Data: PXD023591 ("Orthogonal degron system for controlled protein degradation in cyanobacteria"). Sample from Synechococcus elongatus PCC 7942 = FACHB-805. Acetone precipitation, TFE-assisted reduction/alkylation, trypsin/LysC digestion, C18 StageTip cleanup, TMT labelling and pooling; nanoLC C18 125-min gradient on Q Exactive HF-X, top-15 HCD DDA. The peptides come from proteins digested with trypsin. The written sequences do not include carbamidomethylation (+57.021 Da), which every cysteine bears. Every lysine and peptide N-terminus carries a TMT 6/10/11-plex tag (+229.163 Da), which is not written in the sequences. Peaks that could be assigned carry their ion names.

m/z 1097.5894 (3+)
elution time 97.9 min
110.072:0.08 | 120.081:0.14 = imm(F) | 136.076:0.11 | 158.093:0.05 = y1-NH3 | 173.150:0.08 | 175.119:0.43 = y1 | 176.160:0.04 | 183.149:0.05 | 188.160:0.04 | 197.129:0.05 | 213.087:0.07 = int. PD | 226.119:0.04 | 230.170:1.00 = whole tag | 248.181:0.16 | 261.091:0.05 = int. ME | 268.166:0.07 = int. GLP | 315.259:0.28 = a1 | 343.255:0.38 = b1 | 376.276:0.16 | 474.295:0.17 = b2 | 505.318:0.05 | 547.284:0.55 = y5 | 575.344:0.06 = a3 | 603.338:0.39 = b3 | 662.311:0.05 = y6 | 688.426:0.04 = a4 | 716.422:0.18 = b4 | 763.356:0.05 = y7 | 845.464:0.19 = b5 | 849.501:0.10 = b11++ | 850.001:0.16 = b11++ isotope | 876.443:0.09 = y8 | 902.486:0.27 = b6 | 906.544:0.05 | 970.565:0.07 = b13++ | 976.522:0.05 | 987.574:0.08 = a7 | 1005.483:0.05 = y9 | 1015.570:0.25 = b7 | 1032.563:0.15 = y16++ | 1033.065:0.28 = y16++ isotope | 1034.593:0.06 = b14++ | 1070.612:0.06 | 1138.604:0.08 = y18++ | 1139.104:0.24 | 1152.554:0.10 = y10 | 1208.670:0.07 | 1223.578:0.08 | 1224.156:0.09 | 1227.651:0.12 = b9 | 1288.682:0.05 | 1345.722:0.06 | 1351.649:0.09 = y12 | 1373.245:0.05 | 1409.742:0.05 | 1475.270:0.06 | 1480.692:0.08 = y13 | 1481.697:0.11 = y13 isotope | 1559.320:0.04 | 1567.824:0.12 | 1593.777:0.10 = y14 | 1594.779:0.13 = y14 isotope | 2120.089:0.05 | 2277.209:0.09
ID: IMEIEGLPDLKLEQAFELTDATAER (prob. 0.99)
Mods: only the fixed ones
Elemental formula: C140[13C]8H242N32[15N]2O47S
Theoretical neutral mass: 3289.7521 Da
Explained intensity: 76%
Bond coverage: 19 of 24
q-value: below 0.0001
Protein's organism: Synechococcus elongatus
Residues the ladder does not order: P8-D9, L10-K11, A21-E24